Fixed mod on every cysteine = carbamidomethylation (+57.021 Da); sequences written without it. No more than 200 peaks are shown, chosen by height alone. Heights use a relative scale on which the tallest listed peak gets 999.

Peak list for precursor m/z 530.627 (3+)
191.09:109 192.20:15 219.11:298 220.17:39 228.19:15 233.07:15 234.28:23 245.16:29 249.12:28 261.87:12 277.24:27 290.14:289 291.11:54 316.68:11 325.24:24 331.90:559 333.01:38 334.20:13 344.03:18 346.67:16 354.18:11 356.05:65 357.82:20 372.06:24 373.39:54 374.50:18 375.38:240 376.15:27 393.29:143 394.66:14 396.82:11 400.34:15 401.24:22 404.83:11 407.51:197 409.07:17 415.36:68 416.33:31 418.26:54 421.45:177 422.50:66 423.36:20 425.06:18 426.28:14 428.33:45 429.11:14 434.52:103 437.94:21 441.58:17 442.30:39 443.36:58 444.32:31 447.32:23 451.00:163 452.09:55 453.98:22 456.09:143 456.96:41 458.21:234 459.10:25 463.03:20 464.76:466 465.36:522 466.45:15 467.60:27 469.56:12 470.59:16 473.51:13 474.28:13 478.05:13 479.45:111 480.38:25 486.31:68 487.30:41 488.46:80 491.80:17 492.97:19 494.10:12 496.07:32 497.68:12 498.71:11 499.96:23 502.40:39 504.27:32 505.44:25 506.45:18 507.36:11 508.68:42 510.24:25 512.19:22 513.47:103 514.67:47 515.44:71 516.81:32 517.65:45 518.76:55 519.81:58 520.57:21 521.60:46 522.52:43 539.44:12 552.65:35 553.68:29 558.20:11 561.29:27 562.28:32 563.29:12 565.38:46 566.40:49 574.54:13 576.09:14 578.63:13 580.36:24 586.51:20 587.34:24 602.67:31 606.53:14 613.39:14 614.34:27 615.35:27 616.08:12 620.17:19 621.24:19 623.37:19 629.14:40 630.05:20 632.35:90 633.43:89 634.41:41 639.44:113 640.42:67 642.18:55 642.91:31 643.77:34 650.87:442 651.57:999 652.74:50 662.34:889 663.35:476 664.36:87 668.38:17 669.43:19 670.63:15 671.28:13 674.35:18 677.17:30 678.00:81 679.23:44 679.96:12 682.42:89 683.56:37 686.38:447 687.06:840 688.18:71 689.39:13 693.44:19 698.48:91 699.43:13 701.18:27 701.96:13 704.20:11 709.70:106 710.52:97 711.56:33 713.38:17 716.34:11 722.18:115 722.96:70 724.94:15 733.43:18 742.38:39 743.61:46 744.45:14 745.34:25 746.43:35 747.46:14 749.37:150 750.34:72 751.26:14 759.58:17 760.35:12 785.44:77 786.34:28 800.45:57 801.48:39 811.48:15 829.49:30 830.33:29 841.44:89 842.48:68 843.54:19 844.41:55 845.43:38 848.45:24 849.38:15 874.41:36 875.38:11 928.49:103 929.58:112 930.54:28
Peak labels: {"191.09": "a2", "219.11": "b2", "290.14": "b3", "331.90": "y5++", "375.38": "y6++", "418.26": "y3", "421.45": "b8++", "434.52": "y11+++", "458.21": "y12+++ or a5", "464.76": "b9++", "486.31": "b5", "513.47": "b10++", "614.34": "b6", "650.87": "y11++", "662.34": "y5", "663.35": "y5 13C", "686.38": "y12++", "722.18": "y13++", "742.38": "b7", "749.37": "y6", "750.34": "y6 13C", "841.44": "b8", "848.45": "y7", "849.38": "y7 13C", "928.49": "b9"}
Best candidate: FAAPVKQVSPFNER (99%)
Mods: none | Monoisotopic mass: 1588.8362 Da | Bonds covered: 10 of 13 | Precursor neutral mass: 1588.859 Da

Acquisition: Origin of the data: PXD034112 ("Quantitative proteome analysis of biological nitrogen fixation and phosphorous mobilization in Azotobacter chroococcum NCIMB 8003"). The sample: organism: Azotobacter chroococcum; strain: NCIMB 8003; material: cells. Proteins were cut into peptides with trypsin. Instrument: Orbitrap Fusion (fragmentation by CID). Fragment masses are of low resolution, good to about 0.5 m/z.